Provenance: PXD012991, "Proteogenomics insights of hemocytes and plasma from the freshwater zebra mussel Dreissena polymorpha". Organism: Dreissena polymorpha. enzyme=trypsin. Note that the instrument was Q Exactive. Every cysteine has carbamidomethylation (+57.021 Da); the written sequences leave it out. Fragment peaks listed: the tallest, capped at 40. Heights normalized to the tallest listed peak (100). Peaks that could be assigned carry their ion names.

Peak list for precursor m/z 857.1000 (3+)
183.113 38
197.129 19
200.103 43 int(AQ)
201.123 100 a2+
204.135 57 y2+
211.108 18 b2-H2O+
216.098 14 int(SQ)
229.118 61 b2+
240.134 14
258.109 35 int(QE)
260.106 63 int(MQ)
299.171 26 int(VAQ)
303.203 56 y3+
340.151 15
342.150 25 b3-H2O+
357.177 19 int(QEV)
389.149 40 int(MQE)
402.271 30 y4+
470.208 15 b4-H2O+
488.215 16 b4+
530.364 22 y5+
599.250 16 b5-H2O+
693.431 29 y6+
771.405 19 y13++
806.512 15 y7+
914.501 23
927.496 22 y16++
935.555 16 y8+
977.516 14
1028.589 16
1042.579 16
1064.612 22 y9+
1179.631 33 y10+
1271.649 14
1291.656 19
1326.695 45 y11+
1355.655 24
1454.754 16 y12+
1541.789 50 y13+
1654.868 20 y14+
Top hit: EVMQEVAQLSQFDEELYKVVGK (confident, 99%)
Modified residues: none | Formula: C114H181N27O38S | Calculated mass: 2568.2782 Da | Error: +0.0 ppm | Share of listed intensity explained: 82% | Backbone bonds with an ion: 16 of 21 | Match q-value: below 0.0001 | Source protein: serine--tRNA ligase (DPMN_004336, A0A9D4MSH3) | Taxon: Dreissena polymorpha